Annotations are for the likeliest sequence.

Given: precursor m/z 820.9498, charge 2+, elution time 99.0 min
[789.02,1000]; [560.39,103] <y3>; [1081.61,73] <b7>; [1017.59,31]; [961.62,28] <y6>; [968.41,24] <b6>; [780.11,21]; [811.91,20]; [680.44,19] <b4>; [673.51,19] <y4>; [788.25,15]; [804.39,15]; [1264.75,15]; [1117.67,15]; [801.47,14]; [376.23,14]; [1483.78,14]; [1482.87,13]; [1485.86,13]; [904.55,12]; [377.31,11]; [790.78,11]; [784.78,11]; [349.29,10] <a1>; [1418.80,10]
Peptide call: (tmt)-FM(ox)GVC(cam)QLPSK(tmt) [99%]
Mods: a TMT 6/10/11-plex tag on the N-terminus, oxidation on M2, carbamidomethylation on C5 and a TMT 6/10/11-plex tag on K10
Chemical formula: C67[13C]8H123N15[15N]2O19S2
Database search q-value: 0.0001
Neutral mass: 1639.885 Da
Residues whose order the peaks leave open: F1-V4, C5-Q6, P8-K10

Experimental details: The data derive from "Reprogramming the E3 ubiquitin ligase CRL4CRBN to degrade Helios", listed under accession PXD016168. Biological source: Homo sapiens. Sample details: run type: fraction series; strain: Jurkat; material: cells; health: T-cell acute lymphoblastic leukemia cell line; time: 4 hours; tmt channels: vehicle (DMSO) x3, ALV1 1 µM, ALV2 1 µM; fraction: 21. Digestion: trypsin. The mass spectrometer used was Orbitrap Fusion Lumos, with CID as the fragmentation method. Expect fragment mass errors of up to 0.5 m/z.